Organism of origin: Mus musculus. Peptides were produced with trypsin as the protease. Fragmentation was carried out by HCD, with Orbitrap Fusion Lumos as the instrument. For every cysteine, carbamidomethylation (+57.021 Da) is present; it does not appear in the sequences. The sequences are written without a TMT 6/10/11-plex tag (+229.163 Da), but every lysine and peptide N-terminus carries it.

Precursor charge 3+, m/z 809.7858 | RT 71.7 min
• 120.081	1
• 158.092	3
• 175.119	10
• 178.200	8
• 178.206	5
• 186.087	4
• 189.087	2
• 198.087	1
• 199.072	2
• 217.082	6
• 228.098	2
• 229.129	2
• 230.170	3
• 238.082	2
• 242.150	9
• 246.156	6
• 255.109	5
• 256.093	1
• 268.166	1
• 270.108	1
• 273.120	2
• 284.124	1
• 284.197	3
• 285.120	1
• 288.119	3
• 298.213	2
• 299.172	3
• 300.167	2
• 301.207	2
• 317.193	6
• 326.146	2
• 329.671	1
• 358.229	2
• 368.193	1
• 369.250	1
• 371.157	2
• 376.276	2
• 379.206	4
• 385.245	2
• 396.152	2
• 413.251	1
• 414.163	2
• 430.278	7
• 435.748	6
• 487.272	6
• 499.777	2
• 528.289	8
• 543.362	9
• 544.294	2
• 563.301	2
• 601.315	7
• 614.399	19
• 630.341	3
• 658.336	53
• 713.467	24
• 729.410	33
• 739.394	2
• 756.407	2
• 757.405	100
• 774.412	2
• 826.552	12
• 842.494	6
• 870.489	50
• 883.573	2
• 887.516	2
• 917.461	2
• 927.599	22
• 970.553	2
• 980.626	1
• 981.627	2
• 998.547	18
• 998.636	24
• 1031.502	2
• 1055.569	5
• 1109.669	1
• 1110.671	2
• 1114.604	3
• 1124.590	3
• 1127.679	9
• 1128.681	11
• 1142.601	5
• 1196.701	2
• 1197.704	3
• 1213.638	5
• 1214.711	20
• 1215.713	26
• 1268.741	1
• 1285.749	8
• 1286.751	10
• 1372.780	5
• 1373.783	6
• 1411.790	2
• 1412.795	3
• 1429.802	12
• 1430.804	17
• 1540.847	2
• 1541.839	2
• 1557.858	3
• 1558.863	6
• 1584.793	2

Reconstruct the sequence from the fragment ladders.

The precursor ion at m/z 809.7858 carries charge 3+, so its neutral mass is 2426.336 Da.

Reading the y ions from the C-terminus, with water plus a proton (19.018) as the start:
y1 175.119: +156.101 = R
y2 246.156: +71.037 = A
y3 317.193: +71.037 = A
y4 430.278: +113.085 = L/I
y5 543.362: +113.084 = L/I
y6 614.399: +71.037 = A
y7 713.467: +99.068 = V
y8 826.552: +113.085 = L/I
y9 927.599: +101.047 = T
y10 998.636: +71.037 = A
y11 1127.679: +129.043 = E
y12 1214.711: +87.032 = S
y13 1285.749: +71.038 = A
y14 1372.780: +87.031 = S
y15 1429.802: +57.022 = G
y16 1557.858: +128.056 = Q
The last y ion falls 869.48 short of MH+, which corresponds to a gap (residues unknown)

Start at 1.007 (a proton) and follow the b series from the N-terminus:
b1 301.207: +300.200 = A with the terminal +229.16
b2 358.229: +57.022 = G
b3 487.272: +129.043 = E
b4 544.294: +57.022 = G
b5 601.315: +57.021 = G
b6 658.336: +57.021 = G
b7 757.405: +99.069 = V
b8 870.489: +113.084 = L/I
b9 998.547: +128.058 = Q
b10 1055.569: +57.022 = G
b11 1142.601: +87.032 = S
b12 1213.638: +71.037 = A

The sequence assigned to this spectrum is AGEGGGVIQGSASEATLVALLAAR, and its computed mass is 2426.333 Da. These steps cannot tell L from I.

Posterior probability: 99%
Marked peaks:
mz,ion
158.092,y1-NH3
175.119,y1
186.087,int QG
189.087,int SE-CO
199.072,int SE-H2O
217.082,int SE
229.129,y2-NH3
230.170,intact tag
242.150,int IQ
246.156,y2
255.109,int QGS-H2O
270.108,int ASE-H2O
273.120,int QGS
284.197,int LVA
288.119,int ASE
298.213,int ALL
299.172,int IQG
300.167,y3-NH3
301.207,b1
317.193,y3
358.229,b2
369.250,int ALLA
385.245,int ATLV
413.251,y4-NH3
430.278,y4
487.272,b3
543.362,y5
544.294,b4
601.315,b5
614.399,y6
630.341,a6
658.336,b6
713.467,y7
729.410,a7
739.394,b7-H2O
757.405,b7
826.552,y8
842.494,a8
870.489,b8
927.599,y9
970.553,a9
980.626,y10-H2O
981.627,y10-H2O isotope
998.547,b9
998.636,y10
1055.569,b10
1109.669,y11-H2O
1110.671,y11-H2O isotope
1114.604,a11
1124.590,b11-H2O
1127.679,y11
1128.681,y11 isotope
1142.601,b11
1196.701,y12-H2O
1213.638,b12
1214.711,y12
1215.713,y12 isotope
1285.749,y13
1286.751,y13 isotope
1372.780,y14
1373.783,y14 isotope
1411.790,y15-H2O
1412.795,y15-H2O isotope
1429.802,y15
1430.804,y15 isotope
1540.847,y16-NH3
1541.839,y16-NH3 isotope
1557.858,y16